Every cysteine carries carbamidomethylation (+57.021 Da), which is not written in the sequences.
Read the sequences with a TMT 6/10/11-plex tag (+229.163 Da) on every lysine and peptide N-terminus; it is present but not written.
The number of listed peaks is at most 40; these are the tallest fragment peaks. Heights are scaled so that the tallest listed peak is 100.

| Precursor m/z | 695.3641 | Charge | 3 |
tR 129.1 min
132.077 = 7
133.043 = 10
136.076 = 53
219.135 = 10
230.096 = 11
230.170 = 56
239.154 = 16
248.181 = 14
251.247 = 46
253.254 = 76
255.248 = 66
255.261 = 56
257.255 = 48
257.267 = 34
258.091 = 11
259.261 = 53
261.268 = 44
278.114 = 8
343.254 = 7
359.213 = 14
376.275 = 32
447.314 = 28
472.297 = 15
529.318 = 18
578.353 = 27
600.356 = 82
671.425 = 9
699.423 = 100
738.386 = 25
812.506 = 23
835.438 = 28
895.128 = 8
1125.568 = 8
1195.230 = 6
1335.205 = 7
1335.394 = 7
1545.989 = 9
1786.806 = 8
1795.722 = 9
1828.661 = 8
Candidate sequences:
#1 ELGAVIYNCPCMAK	99%
Molecular formula: C85[13C]8H152N20[15N]2O25S3 | Theoretical neutral mass: 2083.0670 Da | Precursor error: +1.7 ppm | Backbone bonds with an ion: 11 of 13 | Order taken from the database: Y7-C9
Peak labels: 133.04 Imm-C(cam), 136.08 Imm-Y, 230.10 int(CP-CO), 230.17 intact tag, 258.09 int(CP), 278.11 int(YN), 359.21 b1, 376.28 y1, 447.31 y2, 472.30 b2, 529.32 b3, 578.35 y3, 600.36 b4, 671.43 a5, 699.42 b5, 738.39 y4, 812.51 b6, 835.44 y5

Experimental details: The material is from Mytilus galloprovincialis. Experimental condition: material: oocytes; multiplexed conditions: seawater control, DMSO 1.5 M, ethylene glycol 1.5 M, each cryoprotectant with flash freezing or monitored slow freezing; fraction: 5. Digestion protease: trypsin. What were the spectra measured on? LTQ Orbitrap Elite.